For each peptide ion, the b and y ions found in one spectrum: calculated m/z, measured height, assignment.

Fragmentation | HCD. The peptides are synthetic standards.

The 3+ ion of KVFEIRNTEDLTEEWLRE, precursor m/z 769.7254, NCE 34
Masse 148.0604, Int. 20 (y1)
Masse 228.1707, Int. 13 (b2)
Masse 304.1616, Int. 8 (y2)
Masse 375.2391, Int. 3 (b3)
Masse 417.2456, Int. 9 (y3)
Masse 494.7823, Int. 1 (b8++)
Masse 504.2816, Int. 2 (b4)
Masse 559.3036, Int. 4 (b9++)
Masse 603.3250, Int. 23 (y4)
Masse 616.8171, Int. 23 (b10++)
Masse 673.3591, Int. 6 (b11++)
Masse 723.8830, Int. 2 (b12++)
Masse 732.3675, Int. 22 (y5)
Masse 788.4043, Int. 2 (b13++)
Masse 845.9052, Int. 5 (y13++)
Masse 861.4101, Int. 18 (y6)
Masse 902.4472, Int. 32 (y14++)
Masse 962.4578, Int. 21 (y7)
Masse 966.9685, Int. 14 (y15++)
Masse 1040.5027, Int. 100 (y16++)
Masse 1075.5419, Int. 19 (y8)
Masse 1090.0370, Int. 45 (y17++)
Masse 1190.5688, Int. 6 (y9)
Masse 1232.6270, Int. 5 (b10)

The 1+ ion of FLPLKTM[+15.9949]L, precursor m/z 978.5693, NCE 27
Masse 261.1598, Int. 8 (b2)
Masse 279.1373, Int. 2 (y2)
Masse 358.2125, Int. 9 (b3)
Masse 380.1850, Int. 3 (y3)
Masse 471.2966, Int. 6 (b4)
Masse 508.2799, Int. 26 (y4)
Masse 599.3915, Int. 5 (b5)
Masse 621.3640, Int. 3 (y5)
Masse 700.4392, Int. 26 (b6)
Masse 718.4167, Int. 100 (y6)
Masse 831.5009, Int. 2 (y7)
Masse 847.4746, Int. 9 (b7)

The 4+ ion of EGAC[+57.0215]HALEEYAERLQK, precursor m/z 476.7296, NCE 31
Masse 147.1128, Int. 46 (y1)
Masse 187.0713, Int. 2 (b2)
Masse 272.6819, Int. 9 (y4++)
Masse 275.1714, Int. 6 (y2)
Masse 303.1714, Int. 5 (y7+++)
Masse 337.2032, Int. 10 (y5++)
Masse 372.7218, Int. 62 (y6++)
Masse 388.2554, Int. 8 (y3)
Masse 426.8945, Int. 2 (y10+++)
Masse 434.6845, Int. 2 (b8++)
Masse 454.2534, Int. 100 (y7++)
Masse 496.2598, Int. 30 (y12+++)
Masse 518.7747, Int. 74 (y8++)
Masse 544.3566, Int. 22 (y4)
Masse 549.6033, Int. 52 (y13+++)
Masse 573.2824, Int. 22 (y14+++)
Masse 583.2960, Int. 93 (y9++)
Masse 592.2896, Int. 31 (y15+++)
Masse 639.8381, Int. 26 (y10++)
Masse 673.3992, Int. 43 (y5)
Masse 675.3566, Int. 27 (y11++)
Masse 739.3192, Int. 2 (b7)
Masse 743.8860, Int. 20 (y12++)
Masse 744.4363, Int. 76 (y6)
Masse 815.3699, Int. 5 (b14++)
Masse 823.9014, Int. 5 (y13++)
Masse 868.3618, Int. 6 (b8)
Masse 907.4996, Int. 32 (y7)
Masse 1036.5422, Int. 9 (y8)
Masse 1165.5848, Int. 5 (y9)